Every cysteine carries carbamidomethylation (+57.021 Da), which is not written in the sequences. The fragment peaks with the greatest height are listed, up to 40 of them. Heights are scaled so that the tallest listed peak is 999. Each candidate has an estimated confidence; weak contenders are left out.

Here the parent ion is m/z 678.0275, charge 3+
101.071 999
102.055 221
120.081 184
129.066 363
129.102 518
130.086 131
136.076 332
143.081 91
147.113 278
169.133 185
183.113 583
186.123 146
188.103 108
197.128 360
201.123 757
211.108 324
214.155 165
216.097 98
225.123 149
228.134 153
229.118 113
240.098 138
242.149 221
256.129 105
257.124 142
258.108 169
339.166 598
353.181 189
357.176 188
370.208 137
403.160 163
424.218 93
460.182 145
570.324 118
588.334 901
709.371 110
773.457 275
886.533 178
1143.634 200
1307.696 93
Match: EVQLQQYGAELGKPGTSVK 90%
Modified residues: none; Calculated mass: 2031.0637 Da; Mass error: -1.5 ppm; Share of listed intensity explained: 77%; Bond coverage: 7 of 18; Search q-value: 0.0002; Observed mass: 2031.061 Da; Order taken from the database: E1-V2, L4-Y7, G8-E10, G12-K13, P14-V18
What each peak is:
y1: 147.113
y6: 588.334
y8: 773.457
y9: 886.533
y12: 1143.634
b2: 229.118
b3: 357.176
y1-H2O: 129.102
y1-NH3: 130.086
y6-H2O: 570.324
y14-NH3++: 709.371
b2-H2O: 211.108
b3-H2O: 339.166
a1: 102.055
a2: 201.123
GA internal: 129.066
GK internal: 186.123
QL-CO internal: 214.155
VQ internal: 228.134
GAE-H2O internal: 240.098
QL internal: 242.149
PGT internal: 256.129
QQ internal: 257.124
GAE internal: 258.108
QLQ internal: 370.208
Imm-Q: 101.071
Imm-Y: 136.076

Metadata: Biological source: Rattus norvegicus. The sample: method: nanoLC-MS/MS, data-dependent acquisition, label-free. Enzyme: trypsin.